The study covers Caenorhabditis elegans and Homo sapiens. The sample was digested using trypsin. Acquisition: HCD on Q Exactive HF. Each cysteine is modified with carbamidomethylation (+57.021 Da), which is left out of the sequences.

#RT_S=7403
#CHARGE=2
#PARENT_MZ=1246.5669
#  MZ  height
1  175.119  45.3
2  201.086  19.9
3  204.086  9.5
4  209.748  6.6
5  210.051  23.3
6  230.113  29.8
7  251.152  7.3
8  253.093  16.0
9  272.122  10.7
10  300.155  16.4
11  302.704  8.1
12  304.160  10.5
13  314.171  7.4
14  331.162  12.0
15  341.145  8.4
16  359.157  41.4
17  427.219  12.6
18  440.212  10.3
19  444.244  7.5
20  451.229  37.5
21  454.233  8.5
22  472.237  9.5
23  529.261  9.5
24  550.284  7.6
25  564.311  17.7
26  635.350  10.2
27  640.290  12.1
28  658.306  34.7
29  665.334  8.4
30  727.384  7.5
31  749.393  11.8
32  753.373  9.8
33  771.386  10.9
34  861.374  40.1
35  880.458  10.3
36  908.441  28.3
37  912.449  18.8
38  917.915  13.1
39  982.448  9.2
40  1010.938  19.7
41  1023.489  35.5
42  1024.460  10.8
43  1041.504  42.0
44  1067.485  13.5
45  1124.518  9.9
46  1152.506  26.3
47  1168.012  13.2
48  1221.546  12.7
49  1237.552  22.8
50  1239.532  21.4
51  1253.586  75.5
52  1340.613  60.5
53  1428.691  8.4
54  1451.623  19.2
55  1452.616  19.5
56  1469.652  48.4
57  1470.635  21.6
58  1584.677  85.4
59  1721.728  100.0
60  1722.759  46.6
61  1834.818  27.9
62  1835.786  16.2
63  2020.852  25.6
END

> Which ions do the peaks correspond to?
mz,ion
175.119,y1
201.086,int(AE)
230.113,b3
251.152,int(LH)
253.093,int(HD)
272.122,int(AAE)
300.155,int(ELG)
304.160,y2
314.171,int(AEL)
331.162,a4
341.145,b4-H2O
359.157,b4
444.244,a5
451.229,y3
454.233,b5-H2O
472.237,b5
529.261,b6
564.311,y4
635.350,y5
640.290,b7-H2O
658.306,b7
749.393,y6
753.373,b8-H2O
771.386,b8
861.374,y14++
908.441,b9
912.449,y7
917.915,y15++
982.448,y16++
1010.938,y17++
1023.489,b10
1024.460,y8-NH3
1041.504,y8
1067.485,y18++
1124.518,a11
1152.506,b11
1221.546,b12-H2O
1237.552,prec-H2O++
1239.532,b12
1253.586,y10
1340.613,y11
1451.623,b14
1452.616,y12-NH3
1469.652,y12
1584.677,y13
1721.728,y14
1834.818,y15
2020.852,y17

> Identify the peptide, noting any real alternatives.
1. SAAELGELHDESPDEYNAIFER, probability 99%

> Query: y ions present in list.
y1, y2, y3, y4, y5, y6, y7, y8, y10, y11, y12, y13, y14, y15, y16, y17 and y18.

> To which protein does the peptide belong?
Probable replication factor A 73 kDa subunit (rpa-1, Q19537, Caenorhabditis elegans), residues 579 to 600.

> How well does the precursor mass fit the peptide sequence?
Compared with the calculated m/z (1246.5642), the error amounts to +2.1 ppm.